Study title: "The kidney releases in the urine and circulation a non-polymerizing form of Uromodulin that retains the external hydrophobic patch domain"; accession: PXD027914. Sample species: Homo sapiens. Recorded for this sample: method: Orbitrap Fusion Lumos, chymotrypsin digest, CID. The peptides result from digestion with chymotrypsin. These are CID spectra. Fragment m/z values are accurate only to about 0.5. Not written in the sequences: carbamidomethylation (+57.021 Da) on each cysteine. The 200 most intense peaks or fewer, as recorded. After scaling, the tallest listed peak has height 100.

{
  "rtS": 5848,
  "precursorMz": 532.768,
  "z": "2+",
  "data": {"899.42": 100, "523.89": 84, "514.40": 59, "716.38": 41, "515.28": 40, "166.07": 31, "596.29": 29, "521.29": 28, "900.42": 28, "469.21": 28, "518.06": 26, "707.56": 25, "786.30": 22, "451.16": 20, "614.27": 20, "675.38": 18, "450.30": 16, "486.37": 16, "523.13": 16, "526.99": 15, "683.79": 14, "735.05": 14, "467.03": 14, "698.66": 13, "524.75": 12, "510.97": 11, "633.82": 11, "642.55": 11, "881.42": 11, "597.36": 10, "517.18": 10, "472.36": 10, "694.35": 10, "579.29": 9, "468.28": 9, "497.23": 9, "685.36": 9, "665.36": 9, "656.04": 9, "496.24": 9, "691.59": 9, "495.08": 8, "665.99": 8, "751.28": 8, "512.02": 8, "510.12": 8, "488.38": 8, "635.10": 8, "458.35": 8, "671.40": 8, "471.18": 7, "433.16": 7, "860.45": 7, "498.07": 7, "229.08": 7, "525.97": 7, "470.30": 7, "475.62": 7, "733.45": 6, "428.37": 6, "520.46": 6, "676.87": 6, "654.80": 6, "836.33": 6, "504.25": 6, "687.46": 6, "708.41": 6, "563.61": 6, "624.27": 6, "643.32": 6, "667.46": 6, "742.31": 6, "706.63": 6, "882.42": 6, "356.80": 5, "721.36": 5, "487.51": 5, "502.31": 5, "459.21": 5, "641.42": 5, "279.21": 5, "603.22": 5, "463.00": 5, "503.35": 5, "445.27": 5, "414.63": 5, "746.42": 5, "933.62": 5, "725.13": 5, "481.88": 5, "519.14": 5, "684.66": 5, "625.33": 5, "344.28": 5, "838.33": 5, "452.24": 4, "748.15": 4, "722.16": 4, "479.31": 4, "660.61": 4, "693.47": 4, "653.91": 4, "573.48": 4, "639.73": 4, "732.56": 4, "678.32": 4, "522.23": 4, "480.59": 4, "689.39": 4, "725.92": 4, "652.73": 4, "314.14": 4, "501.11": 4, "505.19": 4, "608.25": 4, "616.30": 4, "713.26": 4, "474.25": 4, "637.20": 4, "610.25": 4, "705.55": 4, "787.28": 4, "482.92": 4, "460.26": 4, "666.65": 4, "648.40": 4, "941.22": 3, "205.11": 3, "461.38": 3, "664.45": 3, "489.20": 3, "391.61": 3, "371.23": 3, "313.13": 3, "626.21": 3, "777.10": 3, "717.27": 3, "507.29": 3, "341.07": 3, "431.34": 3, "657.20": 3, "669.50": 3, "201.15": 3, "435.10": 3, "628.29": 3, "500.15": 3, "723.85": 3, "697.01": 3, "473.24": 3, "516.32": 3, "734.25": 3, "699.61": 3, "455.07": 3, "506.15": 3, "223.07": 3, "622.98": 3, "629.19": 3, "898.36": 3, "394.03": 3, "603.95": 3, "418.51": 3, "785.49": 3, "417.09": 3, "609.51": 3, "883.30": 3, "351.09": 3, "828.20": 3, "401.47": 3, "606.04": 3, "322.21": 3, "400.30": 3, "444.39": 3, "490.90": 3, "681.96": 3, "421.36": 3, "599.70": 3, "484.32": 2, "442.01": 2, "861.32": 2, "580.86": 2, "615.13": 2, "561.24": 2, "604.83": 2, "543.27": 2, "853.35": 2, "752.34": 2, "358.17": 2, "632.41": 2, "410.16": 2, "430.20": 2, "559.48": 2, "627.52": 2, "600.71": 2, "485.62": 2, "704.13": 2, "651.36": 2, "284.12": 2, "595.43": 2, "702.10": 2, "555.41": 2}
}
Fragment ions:
166.07  y1 +F
279.21  y2 +L
451.16  y4 +GD
579.29  y6 +GA
694.35  y7 +D
751.28  y8 +G
838.33  y9 +S
314.14  b3 +ILS
371.23  b4 +G
486.37  b5 +D
543.27  b6 +G
614.27  b7 +A
671.40  b8 +G
786.30  b9 +D
899.42  b10 +L
468.28  b5-H2O
596.29  b7-H2O
881.42  b10-H2O
523.89  parent-H2O²⁺
452.24  y4 isotope
487.51  b5 isotope
597.36  b7-H2O isotope
615.13  b7 isotope
752.34  y8 isotope
787.28  b9 isotope
882.42  b10-H2O isotope
900.42  b10 isotope
Proposed peptide: ILSGDGAGDLF
How sure: 99%
Competing matches: none in contention
Modified residues: none | Calculated mass: 1063.5186 Da | Bonds covered: 9 of 10 | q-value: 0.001 | Observed mass: 1063.521 Da | Order not fixed by the main ion series: none